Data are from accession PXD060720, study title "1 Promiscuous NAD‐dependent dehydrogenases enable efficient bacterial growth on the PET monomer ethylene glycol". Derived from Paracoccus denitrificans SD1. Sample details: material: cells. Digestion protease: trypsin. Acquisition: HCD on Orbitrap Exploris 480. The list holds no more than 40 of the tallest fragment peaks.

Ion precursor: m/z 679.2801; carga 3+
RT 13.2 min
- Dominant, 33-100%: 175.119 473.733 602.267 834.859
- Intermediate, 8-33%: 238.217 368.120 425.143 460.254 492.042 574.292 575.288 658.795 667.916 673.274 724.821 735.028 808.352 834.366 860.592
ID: DDHGYDQSGDGGEKDGIN(deam)R, 0.90
Mass error: +1.6 ppm; Explained intensity: 62%; Bonds covered: 7 of 18; Measured neutral mass: 2034.818 Da; Order not fixed by the main ion series: D1-H3, D6-D10, G11-K14, G16-N18
Annotation:
175.12,y1
368.12,b3
425.14,b4
460.25,y4
473.73,y9²⁺
575.29,y5
658.80,y13-NH3²⁺
673.27,p-H2O³⁺
724.82,y14²⁺
834.86,y16²⁺